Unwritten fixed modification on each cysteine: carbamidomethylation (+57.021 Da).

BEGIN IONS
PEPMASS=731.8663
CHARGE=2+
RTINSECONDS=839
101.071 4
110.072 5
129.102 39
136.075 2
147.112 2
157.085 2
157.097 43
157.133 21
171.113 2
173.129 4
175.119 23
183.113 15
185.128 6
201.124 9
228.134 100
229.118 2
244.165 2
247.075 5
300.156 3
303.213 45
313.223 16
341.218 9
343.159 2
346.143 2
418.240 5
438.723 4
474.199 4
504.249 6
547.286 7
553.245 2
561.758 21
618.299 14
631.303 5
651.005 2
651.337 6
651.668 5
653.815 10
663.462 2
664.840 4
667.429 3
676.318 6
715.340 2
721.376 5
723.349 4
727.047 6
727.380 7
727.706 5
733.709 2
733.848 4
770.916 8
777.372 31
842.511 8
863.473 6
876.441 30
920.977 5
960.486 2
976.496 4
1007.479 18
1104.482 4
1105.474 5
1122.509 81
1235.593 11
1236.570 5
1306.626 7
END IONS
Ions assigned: 175.12 is y1, 303.21 is y2, 418.24 is y3, 547.29 is y4, 777.37 is y6, 876.44 is y7, 438.72 is y7 2+, 1007.48 is y8, 504.25 is y8 2+, 1122.51 is y9, 561.76 is y9 2+, 1235.59 is y10, 618.30 is y10 2+, 1306.63 is y11, 653.82 is y11 2+, 157.10 is b2, 228.13 is b3, 341.22 is b4, 1105.47 is y9-NH3, 553.25 is y9-NH3 2+, 129.10 is a2, 313.22 is a4, 723.35 is precursor-NH3 2+, 157.13 is int AI-CO, 171.11 is int VA, 173.13 is int VT-CO, 183.11 is int VT-H2O, 185.13 is int AI, 201.12 is int VT, 229.12 is int IN(+0.98), 247.08 is int N(+0.98)M, 300.16 is int AIN(+0.98), 346.14 is int N(+0.98)MV
Rank 1: GVAIN(+0.98)MVTEEDKR [99%]
Formula: C60H103N17O23S
Precursor mass error: +3.2 ppm
Matched intensity: 82%
Protein match: Eukaryotic initiation factor 4A-I (EIF4A1, P60842)
Protein's organism: Homo sapiens
Order not shown by the fragments: G1-V2, T8-E9

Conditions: Derived from Homo sapiens. The proteins had been digested by trypsin. The spectra were recorded with HCD fragmentation.